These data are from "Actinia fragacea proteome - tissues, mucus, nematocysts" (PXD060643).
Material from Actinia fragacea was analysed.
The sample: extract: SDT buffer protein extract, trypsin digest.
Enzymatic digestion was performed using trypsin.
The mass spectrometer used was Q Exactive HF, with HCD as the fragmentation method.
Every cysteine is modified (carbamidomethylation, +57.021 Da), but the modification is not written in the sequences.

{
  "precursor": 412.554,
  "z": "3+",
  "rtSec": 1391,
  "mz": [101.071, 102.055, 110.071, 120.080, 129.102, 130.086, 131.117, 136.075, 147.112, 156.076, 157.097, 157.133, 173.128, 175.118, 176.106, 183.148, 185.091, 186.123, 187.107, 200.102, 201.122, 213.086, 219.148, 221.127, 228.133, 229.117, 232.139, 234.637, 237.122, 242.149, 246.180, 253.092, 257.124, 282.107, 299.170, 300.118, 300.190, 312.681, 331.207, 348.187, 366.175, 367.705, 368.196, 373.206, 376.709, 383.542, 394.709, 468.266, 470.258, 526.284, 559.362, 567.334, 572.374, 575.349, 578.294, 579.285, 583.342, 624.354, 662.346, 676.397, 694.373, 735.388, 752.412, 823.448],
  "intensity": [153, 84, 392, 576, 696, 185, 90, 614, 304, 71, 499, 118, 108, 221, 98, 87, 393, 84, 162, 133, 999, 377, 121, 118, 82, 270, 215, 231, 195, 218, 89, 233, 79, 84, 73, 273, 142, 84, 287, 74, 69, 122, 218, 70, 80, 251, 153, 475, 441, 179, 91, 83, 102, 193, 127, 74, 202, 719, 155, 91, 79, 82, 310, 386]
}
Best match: SPDIAQGVHVGR 99%
Calculated monoisotopic mass: 1234.6418 Da | Explained intensity: 40%
Peak annotations: 101.071 [Q immonium]; 110.071 [H immonium]; 157.097 [a2+]; 175.118 [y1+]; 185.091 [b2+]; 232.139 [y2+]; 234.637 [y4++]; 257.124 [internal AQG]; 282.107 [b3-H2O+]; 300.118 [b3+]; 312.681 [y6++]; 331.207 [y3+]; 368.196 [y7-NH3++]; 376.709 [y7++]; 383.542 [y11+++]; 468.266 [y4+]; 526.284 [y10++]; 567.334 [y5+]; 624.354 [y6+]; 735.388 [y7-NH3+]; 752.412 [y7+]; 823.448 [y8+]